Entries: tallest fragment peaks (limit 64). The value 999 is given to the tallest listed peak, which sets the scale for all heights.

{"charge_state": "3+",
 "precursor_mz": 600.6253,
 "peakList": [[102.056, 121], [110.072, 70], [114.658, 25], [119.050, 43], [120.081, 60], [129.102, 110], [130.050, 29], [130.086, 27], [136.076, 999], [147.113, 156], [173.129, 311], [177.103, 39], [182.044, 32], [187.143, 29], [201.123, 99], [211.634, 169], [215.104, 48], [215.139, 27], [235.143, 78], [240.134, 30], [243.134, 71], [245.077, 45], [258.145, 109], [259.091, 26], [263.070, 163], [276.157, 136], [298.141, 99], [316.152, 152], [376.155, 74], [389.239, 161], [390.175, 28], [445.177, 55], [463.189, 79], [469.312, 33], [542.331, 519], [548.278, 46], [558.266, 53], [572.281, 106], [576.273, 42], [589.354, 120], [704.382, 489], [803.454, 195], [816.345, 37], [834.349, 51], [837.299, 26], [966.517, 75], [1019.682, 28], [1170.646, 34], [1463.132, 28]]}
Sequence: SLDM[Oxidation]IEEYVDSILEK
Reliability: very high
PTMs: oxidation on M4
Intensity explained: 74%
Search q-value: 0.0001
Organism: Bacillus subtilis
Annotation:
y1+ +K: 147.113
y2+ +E: 276.157
y3+ +L: 389.239
y5+ +SI: 589.354
y6+ +D: 704.382
y7+ +V: 803.454
y8+ +Y: 966.517
y9++ +E: 548.278
b2+ +SL: 201.123
b3+ +D: 316.152
b4+ +M[Oxidation]: 463.189
b5+ +I: 576.273
b7+ +EE: 834.349
y1-H2O+: 129.102
y1-NH3+: 130.086
y2-H2O+: 258.145
b3-H2O+: 298.141
b4-H2O+: 445.177
b5-H2O+: 558.266
b7-H2O+: 816.345
a2+: 173.129
int. VD: 215.104
int. IE-CO: 215.139
int. IE: 243.134
int. EE: 259.091
int. DM[Oxidation]: 263.070
int. LDM[Oxidation]: 376.155
immonium E: 102.056
immonium Y: 136.076

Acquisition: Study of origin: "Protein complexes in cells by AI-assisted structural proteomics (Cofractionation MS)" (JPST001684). This sample is of Bacillus subtilis subsp. subtilis str. 168 origin. Experimental condition: strain: 168. Digest: trypsin. MS used: Q Exactive.